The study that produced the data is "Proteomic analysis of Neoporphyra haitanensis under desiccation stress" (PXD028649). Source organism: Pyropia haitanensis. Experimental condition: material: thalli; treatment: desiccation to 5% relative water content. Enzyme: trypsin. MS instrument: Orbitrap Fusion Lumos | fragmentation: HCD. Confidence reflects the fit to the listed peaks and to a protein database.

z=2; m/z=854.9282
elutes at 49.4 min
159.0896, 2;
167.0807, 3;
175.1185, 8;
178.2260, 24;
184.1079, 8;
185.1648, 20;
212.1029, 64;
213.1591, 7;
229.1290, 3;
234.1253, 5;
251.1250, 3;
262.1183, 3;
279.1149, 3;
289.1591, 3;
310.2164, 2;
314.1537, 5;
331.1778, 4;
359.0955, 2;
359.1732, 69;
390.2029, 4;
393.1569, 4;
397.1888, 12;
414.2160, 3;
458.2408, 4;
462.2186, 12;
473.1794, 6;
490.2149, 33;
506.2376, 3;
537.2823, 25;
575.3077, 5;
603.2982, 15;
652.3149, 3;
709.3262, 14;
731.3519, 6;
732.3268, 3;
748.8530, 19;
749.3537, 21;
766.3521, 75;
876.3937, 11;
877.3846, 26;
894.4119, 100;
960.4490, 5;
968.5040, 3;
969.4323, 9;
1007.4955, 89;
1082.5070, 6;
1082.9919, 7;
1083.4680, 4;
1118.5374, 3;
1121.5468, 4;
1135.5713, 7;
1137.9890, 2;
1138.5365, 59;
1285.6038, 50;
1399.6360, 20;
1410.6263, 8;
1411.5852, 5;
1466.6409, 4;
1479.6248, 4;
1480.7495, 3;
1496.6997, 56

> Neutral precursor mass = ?
M = (m/z − 1.00728) × 2 = 1707.842 Da.

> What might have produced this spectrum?
VIPNFMIQGGDFTNR [0.99]

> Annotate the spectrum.
y_1 175.1185 | int(PN-CO) 184.1079 | a_2 185.1648 | int(PN) 212.1029 | b_2 213.1591 | int(NF-CO) 234.1253 | int(NF) 262.1183 | int(FM) 279.1149 | y_2 289.1591 | b_3 310.2164 | int(PNF) 359.1732 | y_3 390.2029 | int(PNFM) 490.2149 | y_4 537.2823 | int(PNFMI) 603.2982 | y_5 652.3149 | y_6 709.3262 | int(PNFMIQ) 731.3519 | y_13++ 748.8530 | y_13++ iso1 749.3537 | y_7 766.3521 | y_8-H2O 876.3937 | y_8-NH3 877.3846 | y_8 894.4119 | y_9 1007.4955 | y_10 1138.5365 | y_11 1285.6038 | y_12 1399.6360 | y_13 1496.6997

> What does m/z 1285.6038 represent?
The peak at m/z 1285.6038 is the ion y_11, which here means the last 11 residues (FMIQGGDFTNR), charge 1+.